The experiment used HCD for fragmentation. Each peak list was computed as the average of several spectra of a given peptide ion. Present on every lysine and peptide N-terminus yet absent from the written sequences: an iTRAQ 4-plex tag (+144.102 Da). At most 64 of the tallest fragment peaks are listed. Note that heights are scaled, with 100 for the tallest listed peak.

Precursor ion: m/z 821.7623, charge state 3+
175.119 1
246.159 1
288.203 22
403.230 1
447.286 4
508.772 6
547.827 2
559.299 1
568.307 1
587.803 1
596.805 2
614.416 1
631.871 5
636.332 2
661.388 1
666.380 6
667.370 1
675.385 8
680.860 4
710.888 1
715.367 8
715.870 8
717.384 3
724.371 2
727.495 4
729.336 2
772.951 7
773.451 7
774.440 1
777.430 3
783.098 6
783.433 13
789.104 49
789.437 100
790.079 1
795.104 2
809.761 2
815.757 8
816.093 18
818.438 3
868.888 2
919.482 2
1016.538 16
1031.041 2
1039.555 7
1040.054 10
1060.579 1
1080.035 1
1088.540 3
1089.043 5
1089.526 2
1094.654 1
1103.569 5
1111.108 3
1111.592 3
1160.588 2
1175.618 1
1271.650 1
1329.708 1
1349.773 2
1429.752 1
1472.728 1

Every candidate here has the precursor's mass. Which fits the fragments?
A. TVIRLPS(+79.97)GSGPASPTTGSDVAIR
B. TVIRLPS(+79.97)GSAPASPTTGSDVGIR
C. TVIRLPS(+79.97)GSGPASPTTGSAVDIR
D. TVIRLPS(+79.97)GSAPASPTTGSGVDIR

C (TVIRLPS(+79.97)GSGPASPTTGSAVDIR). b and y ions matched in the spectrum: 21 for A, 12 for B, 23 for C and 14 for D.

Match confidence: strong, 95%
Fragment assignments:
| m/z | ion |
|---|---|
| 789.437 | precursor-H3PO4+++ 13C |
| 789.104 | precursor-H3PO4+++ |
| 288.203 | y2+ |
| 816.093 | precursor-NH3+++ |
| 1016.538 | y10+ |
| 1040.054 | b21-H3PO4++ 13C |
| 675.385 | b13-H3PO4++ |
| 815.757 | precursor-H2O+++ |
| 715.870 | b13-NH3++ |
| 715.367 | b13-H2O++ |
| 1039.555 | b21-H3PO4++ |
| 508.772 | y10++ |
| 1089.043 | b21++ 13C |
| 631.871 | b12-H3PO4++ |
| 1103.569 | y11+ |
| 727.495 | b5+ |
| 680.860 | b12++ |
| 447.286 | b7-H3PO4++ |
| 1088.540 | b21++ |
| 717.384 | y7+ |
| 818.438 | y8+ |
| 547.827 | b10-H3PO4++ |
| 724.371 | b13++ |
| 919.482 | y9+ |
| 1349.773 | b13-H3PO4+ |
| 868.888 | y18++ |
| 1031.041 | b20++ |
| 636.332 | y13++ |
| 596.805 | b10++ |
| 246.159 | b1+ |
| 1429.752 | b13-H2O+ |
| 559.299 | b9-H2O++ |
| 175.119 | y1+ |
| 774.440 | b15-H3PO4++ |
| 403.230 | y3+ |
| 1060.579 | y22-H3PO4++ |
| 587.803 | y12++ |
| 614.416 | b4+ |
| 1472.728 | y16+ |
| 1080.035 | b21-NH3++ |
| 1271.650 | y13+ |
| 1094.654 | b10-H3PO4+ |
| 568.307 | b9++ |